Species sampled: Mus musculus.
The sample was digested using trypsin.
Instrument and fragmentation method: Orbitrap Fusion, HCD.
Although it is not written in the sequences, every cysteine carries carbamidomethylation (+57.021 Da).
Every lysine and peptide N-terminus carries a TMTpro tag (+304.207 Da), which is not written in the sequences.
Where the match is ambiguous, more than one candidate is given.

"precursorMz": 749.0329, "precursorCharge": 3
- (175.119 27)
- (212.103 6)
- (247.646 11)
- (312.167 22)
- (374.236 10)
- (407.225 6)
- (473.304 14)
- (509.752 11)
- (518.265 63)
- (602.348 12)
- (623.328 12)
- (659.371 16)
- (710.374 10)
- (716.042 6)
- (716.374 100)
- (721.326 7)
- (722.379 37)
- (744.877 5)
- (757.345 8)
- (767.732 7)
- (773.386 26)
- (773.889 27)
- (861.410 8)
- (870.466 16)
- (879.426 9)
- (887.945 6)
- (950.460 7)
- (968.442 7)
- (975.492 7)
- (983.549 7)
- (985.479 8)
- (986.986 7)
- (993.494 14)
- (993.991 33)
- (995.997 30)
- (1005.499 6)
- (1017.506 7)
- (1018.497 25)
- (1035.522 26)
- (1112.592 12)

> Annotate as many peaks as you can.
175.119 = y1, 247.646 = y3++, 623.328 = y4, 312.167 = y4++, 1035.522 = y8, 518.265 = y8++, 744.877 = y13++, 773.386 = y14++, 757.345 = b4, 968.442 = b7, 721.326 = y5-NH3, 1017.506 = y8-H2O, 1018.497 = y8-NH3, 509.752 = y8-NH3++, 473.304 = b2-H3PO4, 602.348 = b3-H3PO4, 659.371 = b4-H3PO4, 870.466 = b7-H3PO4, 983.549 = b8-H3PO4, 1112.592 = b9-H3PO4, 716.374 = p-H3PO4+++, 212.103 = internal-GPG, 773.889 = y14++ 13C

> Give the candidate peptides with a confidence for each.
S[Phospho]VEGPGGLEPSLDEYRR
Certainty: 0.99
Other possibilities: -

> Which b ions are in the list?
b4 and b7.

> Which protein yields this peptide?
Protein FAM171A2 (Fam171a2, A2A699), residues 445 to 461.

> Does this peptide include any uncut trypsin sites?
Number missed: 1, directly after R16.